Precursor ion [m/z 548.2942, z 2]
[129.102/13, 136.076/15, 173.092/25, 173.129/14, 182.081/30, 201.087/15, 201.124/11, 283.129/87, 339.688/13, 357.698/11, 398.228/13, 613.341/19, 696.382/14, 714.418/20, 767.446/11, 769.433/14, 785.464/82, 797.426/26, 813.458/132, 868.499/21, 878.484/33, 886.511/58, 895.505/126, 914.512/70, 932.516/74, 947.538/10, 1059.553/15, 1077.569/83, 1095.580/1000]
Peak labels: 182.081: y_1; 283.129: y_2; 767.446: y_6; 895.505: y_7; 201.087: b_2; 613.341: b_5; 357.698: b_6++; 813.458: b_7; 914.512: b_8; 696.382: b_6-H2O; 398.228: b_7-H2O++; 173.092: a_2; 785.464: a_7; 886.511: a_8; 1095.580: precursor; 136.076: imm(Y)
Top hit: AEQRKTVTY [firm, 99%]
Elemental formula: C47H78N14O16 | Calculated monoisotopic mass: 1094.5720 Da | Error: +1.7 ppm | Share of listed intensity explained: 83% | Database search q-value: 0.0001 | Protein's organism: Homo sapiens

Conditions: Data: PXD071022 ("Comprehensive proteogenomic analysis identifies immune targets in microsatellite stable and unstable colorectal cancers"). Source organism: Homo sapiens. Experimental condition: material: primary tumor tissue (sigmoid colon); clinical group: colon adenocarcinoma; extract: HLA class I peptides (W6/32 immunoprecipitation). Proteolytic digestion was not part of the sample preparation. Which instrument? Orbitrap Ascend.